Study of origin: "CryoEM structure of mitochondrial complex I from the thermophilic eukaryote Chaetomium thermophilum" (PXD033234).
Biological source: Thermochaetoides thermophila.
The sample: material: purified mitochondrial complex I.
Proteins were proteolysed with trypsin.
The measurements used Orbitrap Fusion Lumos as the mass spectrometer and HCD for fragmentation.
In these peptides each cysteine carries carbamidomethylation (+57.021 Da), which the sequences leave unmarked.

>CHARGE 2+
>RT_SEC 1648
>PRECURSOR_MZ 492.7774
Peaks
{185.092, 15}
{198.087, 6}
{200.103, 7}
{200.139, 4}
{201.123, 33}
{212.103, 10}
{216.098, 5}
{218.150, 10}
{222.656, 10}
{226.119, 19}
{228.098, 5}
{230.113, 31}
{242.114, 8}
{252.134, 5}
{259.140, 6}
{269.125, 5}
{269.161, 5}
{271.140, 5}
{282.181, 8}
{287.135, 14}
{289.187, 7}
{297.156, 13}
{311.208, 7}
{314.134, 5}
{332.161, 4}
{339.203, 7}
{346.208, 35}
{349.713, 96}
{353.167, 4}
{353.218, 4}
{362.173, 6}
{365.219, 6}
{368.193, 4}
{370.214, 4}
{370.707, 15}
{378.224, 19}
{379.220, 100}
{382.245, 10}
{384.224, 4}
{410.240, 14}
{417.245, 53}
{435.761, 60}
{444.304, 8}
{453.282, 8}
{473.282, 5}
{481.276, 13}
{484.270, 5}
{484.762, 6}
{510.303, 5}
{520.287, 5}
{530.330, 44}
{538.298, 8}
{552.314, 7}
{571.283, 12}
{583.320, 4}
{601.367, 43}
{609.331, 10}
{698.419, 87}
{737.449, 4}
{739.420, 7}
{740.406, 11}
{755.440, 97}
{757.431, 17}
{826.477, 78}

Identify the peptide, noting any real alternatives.
SAAGPALAGAAK [confident]

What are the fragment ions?
755.44 = y9, 349.71 = y8(2+), 698.42 = y8, 826.48 = y10, 417.25 = y5, 530.33 = y6, 601.37 = y7, 346.21 = y4, 201.12 = y2-NH3, 230.11 = b3, 226.12 = int. AGP, 378.22 = y9(2+), 410.24 = int. PALAG, 287.14 = b4, 481.28 = int. PALAGA, 297.16 = int. AAGP, 212.10 = b3-H2O, 218.15 = y2, 282.18 = int. PAL, 339.20 = int. GPAL, 289.19 = y3, 200.10 = int. AAG, 259.14 = a4, 269.13 = b4-H2O, 271.14 = int. AGAA, 353.22 = int. PALA, 200.14 = y2-H2O

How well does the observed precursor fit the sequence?
Calculated m/z 492.7773 implies an error of +0.3 ppm.

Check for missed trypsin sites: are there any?
No missed sites.